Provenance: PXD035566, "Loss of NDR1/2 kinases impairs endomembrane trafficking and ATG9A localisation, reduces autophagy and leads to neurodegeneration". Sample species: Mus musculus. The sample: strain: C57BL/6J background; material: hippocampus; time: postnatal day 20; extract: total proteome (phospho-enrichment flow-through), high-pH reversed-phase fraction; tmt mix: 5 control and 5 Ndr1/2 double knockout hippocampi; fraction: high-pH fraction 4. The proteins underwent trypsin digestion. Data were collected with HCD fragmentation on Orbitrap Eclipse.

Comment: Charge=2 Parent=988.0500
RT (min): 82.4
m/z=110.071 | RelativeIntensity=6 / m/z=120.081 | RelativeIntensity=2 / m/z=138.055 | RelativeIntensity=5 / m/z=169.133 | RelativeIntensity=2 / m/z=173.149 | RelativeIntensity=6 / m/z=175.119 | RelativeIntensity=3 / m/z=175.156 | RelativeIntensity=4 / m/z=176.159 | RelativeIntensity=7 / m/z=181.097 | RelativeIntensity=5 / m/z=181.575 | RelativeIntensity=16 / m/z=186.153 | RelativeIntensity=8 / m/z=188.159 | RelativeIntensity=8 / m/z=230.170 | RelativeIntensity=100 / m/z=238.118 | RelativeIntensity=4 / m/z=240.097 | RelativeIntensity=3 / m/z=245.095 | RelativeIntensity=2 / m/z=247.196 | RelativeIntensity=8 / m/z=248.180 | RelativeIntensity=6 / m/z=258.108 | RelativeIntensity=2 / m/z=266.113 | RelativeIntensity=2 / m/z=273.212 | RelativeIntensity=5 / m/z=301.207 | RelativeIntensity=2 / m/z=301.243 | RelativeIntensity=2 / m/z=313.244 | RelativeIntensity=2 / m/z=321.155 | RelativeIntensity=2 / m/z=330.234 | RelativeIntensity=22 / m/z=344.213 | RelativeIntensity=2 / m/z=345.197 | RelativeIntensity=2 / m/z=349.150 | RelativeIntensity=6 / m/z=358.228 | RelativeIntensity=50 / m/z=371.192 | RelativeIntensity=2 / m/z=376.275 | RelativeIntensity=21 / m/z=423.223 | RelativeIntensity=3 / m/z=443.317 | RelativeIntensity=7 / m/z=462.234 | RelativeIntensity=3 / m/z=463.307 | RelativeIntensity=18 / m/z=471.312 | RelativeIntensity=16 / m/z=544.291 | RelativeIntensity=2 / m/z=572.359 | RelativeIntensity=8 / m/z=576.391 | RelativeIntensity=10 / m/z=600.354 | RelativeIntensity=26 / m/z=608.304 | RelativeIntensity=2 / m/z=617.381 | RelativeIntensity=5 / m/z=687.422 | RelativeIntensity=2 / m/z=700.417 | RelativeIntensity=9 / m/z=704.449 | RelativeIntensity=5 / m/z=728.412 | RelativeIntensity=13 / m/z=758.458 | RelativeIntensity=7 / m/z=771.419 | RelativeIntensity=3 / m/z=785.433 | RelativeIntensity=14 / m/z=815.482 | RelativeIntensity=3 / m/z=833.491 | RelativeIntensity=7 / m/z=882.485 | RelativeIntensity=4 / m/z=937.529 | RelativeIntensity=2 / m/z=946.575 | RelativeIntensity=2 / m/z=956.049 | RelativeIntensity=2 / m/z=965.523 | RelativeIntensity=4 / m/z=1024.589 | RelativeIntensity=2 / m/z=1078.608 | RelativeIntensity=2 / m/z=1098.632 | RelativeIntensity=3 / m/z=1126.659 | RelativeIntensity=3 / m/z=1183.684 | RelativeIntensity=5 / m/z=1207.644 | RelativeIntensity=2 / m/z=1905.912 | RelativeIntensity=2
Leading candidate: [+229.1629]-QLEQGPM[+15.9949]IEQLSK[+229.1629] (very strong, 99%)
Mods: a TMT 6/10/11-plex tag on the N-terminus, oxidation on M7 and a TMT 6/10/11-plex tag on K13 | Molecular formula: C80[13C]8H149N19[15N]2O27S | Theoretical neutral mass: 1974.0862 Da | Matched intensity: 71% | Organism: Mus musculus | Observed mass: 1974.085 Da | Residues whose order the peaks leave open: none
Peaks accounted for: 376.275 y(1); 463.307 y(2); 576.391 y(3); 704.449 y(4); 833.491 y(5); 946.575 y(6); 358.228 b(1); 471.312 b(2); 600.354 b(3); 728.412 b(4); 785.433 b(5); 882.485 b(6); 687.422 y(4)-NH3; 815.482 y(5)-H2O; 1126.659 y(8)-CH4SO; 1183.684 y(9)-CH4SO; 965.523 b(7)-CH4SO; 1078.608 b(8)-CH4SO; 1207.644 b(9)-CH4SO; 330.234 a(1); 443.317 a(2); 572.359 a(3); 700.417 a(4); 956.049 precursor-CH4SO^2; 240.097 internal-EQ-H2O; 245.095 internal-PM[+15.9949]; 258.108 internal-EQ; 371.192 internal-LEQ; 230.170 tag ion